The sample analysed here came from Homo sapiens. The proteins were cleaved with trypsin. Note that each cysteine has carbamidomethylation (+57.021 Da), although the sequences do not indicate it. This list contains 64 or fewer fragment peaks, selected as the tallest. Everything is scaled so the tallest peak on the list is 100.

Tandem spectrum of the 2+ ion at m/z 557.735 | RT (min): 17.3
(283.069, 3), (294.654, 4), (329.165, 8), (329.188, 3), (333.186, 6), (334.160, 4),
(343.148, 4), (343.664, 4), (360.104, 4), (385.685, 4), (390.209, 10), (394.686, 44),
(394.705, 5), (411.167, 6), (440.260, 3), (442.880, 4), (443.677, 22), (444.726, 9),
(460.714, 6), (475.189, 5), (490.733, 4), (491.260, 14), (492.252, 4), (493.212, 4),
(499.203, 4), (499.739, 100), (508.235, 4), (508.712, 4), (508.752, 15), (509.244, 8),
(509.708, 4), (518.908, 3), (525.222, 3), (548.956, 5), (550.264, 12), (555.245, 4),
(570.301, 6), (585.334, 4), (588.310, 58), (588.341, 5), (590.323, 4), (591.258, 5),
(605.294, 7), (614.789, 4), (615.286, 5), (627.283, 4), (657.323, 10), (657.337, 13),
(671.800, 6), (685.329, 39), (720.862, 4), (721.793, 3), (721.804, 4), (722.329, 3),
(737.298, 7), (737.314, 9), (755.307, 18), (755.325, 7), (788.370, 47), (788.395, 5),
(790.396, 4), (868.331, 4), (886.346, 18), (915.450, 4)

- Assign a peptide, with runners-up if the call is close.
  {"EVMS(+79.97)PTGSAR": "99%"}

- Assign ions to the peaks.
  m/z 294.65: y6 2+
m/z 329.17: y7-H3PO4 2+
m/z 333.19: y3
m/z 390.21: y4
m/z 394.69: y8-H3PO4 2+
m/z 443.68: y8 2+
m/z 491.26: y5
m/z 493.21: y9 2+
m/z 570.30: y6-H2O
m/z 588.31: y6
m/z 627.28: b6-H3PO4
m/z 657.34: y7-H3PO4
m/z 737.30: y7-H2O
m/z 755.31: y7
m/z 788.37: y8-H3PO4
m/z 868.33: y8-H2O
m/z 886.35: y8

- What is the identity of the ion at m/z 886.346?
  The peak at m/z 886.346 is y8: the last 8 residues (MSPTGSAR), charge 1+.

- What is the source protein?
  RNA-binding protein Musashi homolog 1 (MSI1, O43347), residues 188 to 197.